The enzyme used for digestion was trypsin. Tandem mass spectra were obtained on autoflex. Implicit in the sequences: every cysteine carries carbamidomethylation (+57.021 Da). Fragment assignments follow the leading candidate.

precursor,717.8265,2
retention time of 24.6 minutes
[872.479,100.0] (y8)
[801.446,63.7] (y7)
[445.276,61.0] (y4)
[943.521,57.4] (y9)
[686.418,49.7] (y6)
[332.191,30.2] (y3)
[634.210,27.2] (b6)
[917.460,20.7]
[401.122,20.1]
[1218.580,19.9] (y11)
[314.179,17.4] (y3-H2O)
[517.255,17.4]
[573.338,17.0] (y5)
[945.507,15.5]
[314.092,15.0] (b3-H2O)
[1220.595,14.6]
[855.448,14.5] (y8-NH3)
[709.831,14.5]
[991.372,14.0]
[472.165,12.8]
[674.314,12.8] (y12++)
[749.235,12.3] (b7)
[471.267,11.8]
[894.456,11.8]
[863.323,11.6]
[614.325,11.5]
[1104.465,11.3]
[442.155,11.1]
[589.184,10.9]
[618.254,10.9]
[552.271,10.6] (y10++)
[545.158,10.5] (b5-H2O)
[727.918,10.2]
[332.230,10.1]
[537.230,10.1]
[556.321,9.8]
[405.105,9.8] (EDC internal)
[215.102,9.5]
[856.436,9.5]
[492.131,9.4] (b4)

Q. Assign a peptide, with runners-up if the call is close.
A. SEDCAADLQLQGK
Estimated probability: 99%